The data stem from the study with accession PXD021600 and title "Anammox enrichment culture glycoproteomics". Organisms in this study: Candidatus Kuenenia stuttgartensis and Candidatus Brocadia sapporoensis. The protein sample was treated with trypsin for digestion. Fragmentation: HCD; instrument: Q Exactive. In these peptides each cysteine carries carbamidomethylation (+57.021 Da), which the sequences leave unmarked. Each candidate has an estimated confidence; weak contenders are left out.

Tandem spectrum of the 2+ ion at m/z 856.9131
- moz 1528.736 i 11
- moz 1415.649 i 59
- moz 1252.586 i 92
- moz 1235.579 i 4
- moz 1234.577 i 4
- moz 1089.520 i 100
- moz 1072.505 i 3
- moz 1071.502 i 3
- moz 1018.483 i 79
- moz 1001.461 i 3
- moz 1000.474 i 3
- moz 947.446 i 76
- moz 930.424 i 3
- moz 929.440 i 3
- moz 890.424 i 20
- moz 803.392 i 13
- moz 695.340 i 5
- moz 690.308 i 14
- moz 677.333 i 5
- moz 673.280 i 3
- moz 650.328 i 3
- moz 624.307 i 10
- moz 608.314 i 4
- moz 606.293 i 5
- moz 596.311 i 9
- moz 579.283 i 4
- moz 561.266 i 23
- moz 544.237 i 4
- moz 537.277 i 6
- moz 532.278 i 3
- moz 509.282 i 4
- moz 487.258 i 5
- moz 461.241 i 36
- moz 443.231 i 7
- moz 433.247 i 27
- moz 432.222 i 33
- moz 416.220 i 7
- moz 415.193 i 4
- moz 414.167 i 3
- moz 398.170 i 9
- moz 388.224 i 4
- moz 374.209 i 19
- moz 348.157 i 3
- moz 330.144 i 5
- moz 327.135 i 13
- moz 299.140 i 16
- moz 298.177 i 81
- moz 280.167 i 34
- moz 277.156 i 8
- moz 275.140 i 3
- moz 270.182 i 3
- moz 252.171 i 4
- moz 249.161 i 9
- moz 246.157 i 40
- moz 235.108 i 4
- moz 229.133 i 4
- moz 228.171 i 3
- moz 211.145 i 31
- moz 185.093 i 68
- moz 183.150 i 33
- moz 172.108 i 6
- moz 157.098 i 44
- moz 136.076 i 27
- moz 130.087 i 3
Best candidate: SPIYYAAGSIEEGEGR[Methyl] - high
Elemental formula: C75H113N19O27
Calculated mass: 1711.8053 Da
Precursor mass error: +3.7 ppm
Explained intensity: 95%
From protein: Hydrazine synthase subunit alpha (kuste2861, Q1Q0T2)
Protein positions: 154-169
Taxon: Kuenenia stuttgartiensis
Ion assignments: y11 (1089.520), y12 (1252.586), b3 (298.177), y10 (1018.483), y9 (947.446), b2 (185.093), y13 (1415.649), a2 (157.098), y2 (246.157), b4 (461.241), b3-H2O (280.167), int. PI-CO (183.150), y4 (432.222), int. PI (211.145), a4 (433.247), imm Y (136.076), y5 (561.266), y8 (890.424), int. PIY (374.209), int. YY-CO (299.140), y6 (690.308), int. YY (327.135), y7 (803.392), y14 (1528.736), b5 (624.307), int. IY-CO (249.161), int. YYA (398.170), a5 (596.311), int. IY (277.156), b4-H2O (443.231), y1-NH3 (172.108), int. PIYY (537.277), b6 (695.340), b5-H2O (606.293), b6-H2O (677.333), y5-NH3 (544.237), y12-H2O M+1 (1235.579), y4-NH3 (415.193), y2-NH3 (229.133), y12-H2O (1234.577), int. YA (235.108), int. PIYYA (608.314), y9-H2O (929.440), y11-H2O M+1 (1072.505), y10-H2O (1000.474), y6-NH3 (673.280), y10-NH3 (1001.461), y11-H2O (1071.502), a3 (270.182), y9-NH3 (930.424)